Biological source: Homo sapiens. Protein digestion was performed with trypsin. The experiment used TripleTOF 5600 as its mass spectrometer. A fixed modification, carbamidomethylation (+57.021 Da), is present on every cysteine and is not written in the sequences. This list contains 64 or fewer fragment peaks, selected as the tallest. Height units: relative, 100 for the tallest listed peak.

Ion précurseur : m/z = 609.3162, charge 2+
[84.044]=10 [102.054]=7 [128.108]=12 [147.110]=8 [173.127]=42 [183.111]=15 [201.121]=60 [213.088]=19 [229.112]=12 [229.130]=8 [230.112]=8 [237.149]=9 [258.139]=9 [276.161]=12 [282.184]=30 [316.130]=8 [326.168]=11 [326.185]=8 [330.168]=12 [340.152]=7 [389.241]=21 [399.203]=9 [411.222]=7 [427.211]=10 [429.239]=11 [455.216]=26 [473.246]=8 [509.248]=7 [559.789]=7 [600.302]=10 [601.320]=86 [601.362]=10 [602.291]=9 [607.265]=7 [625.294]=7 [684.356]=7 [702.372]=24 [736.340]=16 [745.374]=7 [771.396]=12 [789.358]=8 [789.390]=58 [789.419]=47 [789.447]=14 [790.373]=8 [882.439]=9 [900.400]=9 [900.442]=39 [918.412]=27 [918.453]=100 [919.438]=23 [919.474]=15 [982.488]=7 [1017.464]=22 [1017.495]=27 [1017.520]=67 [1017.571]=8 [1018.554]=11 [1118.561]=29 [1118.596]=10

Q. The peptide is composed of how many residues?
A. Length: 11 residues.

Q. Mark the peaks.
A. y1 +K (147.11) | y3 +LE (389.24) | y5 +PD (601.32) | y6 +T (702.37) | y7 +S (789.39) | y8 +E (918.45) | y9 +V (1017.52) | y9++ (509.25) | y10 +T (1118.56) | y10++ (559.79) | b2 +VT (201.12) | b4 +VE (429.24) | y6-H2O (684.36) | y7-H2O (771.40) | y8-H2O (900.44) | b2-H2O (183.11) | b3-H2O (282.18) | b4-H2O (411.22) | a2 (173.13) | precursor-H2O++ (600.30) | internal-PD (213.09) | internal-TVE (330.17) | internal-PDLE (455.22) | imm E-H2O (84.04) | imm E (102.05)

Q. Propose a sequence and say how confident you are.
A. VTVESTPDLEK
Probability correct: 99%

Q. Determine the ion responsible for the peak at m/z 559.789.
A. m/z 559.789 is assigned as y10++, that is, the last 10 residues (TVESTPDLEK), charge 2+.